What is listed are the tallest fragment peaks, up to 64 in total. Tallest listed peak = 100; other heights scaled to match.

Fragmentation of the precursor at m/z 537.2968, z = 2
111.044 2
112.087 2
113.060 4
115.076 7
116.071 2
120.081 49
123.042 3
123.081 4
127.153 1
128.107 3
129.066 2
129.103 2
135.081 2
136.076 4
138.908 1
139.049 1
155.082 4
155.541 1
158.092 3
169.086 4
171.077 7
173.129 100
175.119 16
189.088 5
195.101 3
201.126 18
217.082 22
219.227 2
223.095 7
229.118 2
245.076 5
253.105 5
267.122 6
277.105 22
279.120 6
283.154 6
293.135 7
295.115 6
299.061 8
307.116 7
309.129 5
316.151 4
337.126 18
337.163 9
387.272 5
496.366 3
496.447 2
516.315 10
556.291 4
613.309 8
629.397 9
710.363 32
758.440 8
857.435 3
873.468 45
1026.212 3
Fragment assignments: 175.119 y1, 387.272 y3, 516.315 y4, 629.397 y5, 758.440 y6, 873.468 y7, 201.126 b2, 316.151 b3, 158.092 y1-NH3, 173.129 a2, 217.082 int. DE-CO, 229.118 int. LD, 245.076 int. DE, 112.087 immonium R-NH3
Possible identities:
* SLDEIEVLR: 0.99
PTMs: none; Elemental formula: C46H80N12O17; Share of listed intensity explained: 47%; Backbone bonds with an ion: 6 of 8; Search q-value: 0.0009

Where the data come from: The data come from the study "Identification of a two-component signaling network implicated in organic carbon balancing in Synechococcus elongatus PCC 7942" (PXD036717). Sample species: Synechococcus elongatus PCC 7942 = FACHB-805. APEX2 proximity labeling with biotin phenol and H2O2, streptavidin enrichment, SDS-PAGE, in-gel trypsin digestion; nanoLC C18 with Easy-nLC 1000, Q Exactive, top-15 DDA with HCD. Conditions of this sample: strain: PCC 7942; material: cells; genotype: sucrose export strain (CscB-SPS); extract: streptavidin-enriched biotinylated proteins; comparison: ManS-APEX2 bait versus parent strain without fusion. Proteins were cut into peptides with trypsin. Data were collected on Q Exactive. Multiply charged fragments may be listed at their singly charged m/z, since the data were charge-deconvoluted.